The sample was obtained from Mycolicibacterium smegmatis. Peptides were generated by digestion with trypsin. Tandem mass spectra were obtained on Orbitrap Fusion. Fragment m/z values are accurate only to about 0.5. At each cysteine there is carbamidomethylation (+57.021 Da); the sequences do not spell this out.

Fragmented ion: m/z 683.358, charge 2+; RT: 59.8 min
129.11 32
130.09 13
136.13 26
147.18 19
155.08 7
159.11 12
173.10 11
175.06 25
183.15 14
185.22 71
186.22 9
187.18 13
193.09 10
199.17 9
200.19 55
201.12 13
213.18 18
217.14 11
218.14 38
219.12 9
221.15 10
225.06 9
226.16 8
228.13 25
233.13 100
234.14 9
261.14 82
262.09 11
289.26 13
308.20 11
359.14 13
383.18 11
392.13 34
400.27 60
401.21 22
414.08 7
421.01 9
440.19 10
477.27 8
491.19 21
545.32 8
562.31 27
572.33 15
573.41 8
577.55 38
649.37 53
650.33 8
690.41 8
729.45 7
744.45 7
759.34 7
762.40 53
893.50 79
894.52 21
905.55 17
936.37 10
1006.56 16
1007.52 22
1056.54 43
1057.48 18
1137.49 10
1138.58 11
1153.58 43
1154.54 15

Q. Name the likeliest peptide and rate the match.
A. IVPYMLSAGTDAK, probability 0.99

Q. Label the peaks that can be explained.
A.
y(1)-H2O 129.11
imm. Y 136.13
y(1) 147.18
a(2) 185.22
y(2)-H2O 200.19
b(2) 213.18
y(2) 218.14
y(5) 491.19
y(6)-NH3 545.32
y(6) 562.31
y(11)^2 577.55
y(7) 649.37
y(7) iso1 650.33
y(8)-H2O 744.45
y(8) 762.40
y(9) 893.50
y(9) iso1 894.52
y(10) 1056.54
y(10) iso1 1057.48
y(11) 1153.58
y(11) iso1 1154.54

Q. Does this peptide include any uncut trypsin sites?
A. Missed cleavages: none.

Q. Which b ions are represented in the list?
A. b2.

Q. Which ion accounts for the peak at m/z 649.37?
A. Identity of m/z 649.37: y(7) - the last 7 residues (SAGTDAK), charge 1+.